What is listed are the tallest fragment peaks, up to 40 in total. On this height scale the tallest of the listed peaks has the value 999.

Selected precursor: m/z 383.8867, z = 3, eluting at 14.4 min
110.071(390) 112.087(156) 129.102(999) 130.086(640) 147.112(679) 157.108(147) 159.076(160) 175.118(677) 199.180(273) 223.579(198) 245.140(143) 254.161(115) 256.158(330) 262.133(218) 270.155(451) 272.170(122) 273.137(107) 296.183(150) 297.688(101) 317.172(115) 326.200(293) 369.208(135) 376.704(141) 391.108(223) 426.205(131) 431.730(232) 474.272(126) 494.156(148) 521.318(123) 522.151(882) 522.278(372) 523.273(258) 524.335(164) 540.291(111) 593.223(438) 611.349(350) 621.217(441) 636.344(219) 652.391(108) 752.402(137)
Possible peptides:
* RRPEPEPLR (prob. 99%)
PTMs: none; Calculated monoisotopic mass: 1148.6414 Da; Precursor error: -2.8 ppm; Intensity explained: 23%; Organism: Homo sapiens; Measured neutral mass: 1148.638 Da
Fragment annotation: 175.118 y1 +R, 611.349 y5, 157.108 b2++ +RR, 270.155 b4++ +PE, 431.730 b7++ +PEP, 296.183 b2-NH3, 522.278 b4-NH3, 112.087 imm R-NH3

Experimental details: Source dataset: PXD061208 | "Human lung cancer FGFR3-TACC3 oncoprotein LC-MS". The sample derives from Homo sapiens. Experimental condition: strain: A549; material: cell lysate immunoprecipitate; genotype: FGFR3 overexpression; extract: anti-FLAG immunoprecipitation. The digesting enzyme was trypsin. Instrument and fragmentation method: Orbitrap Exploris 480, HCD.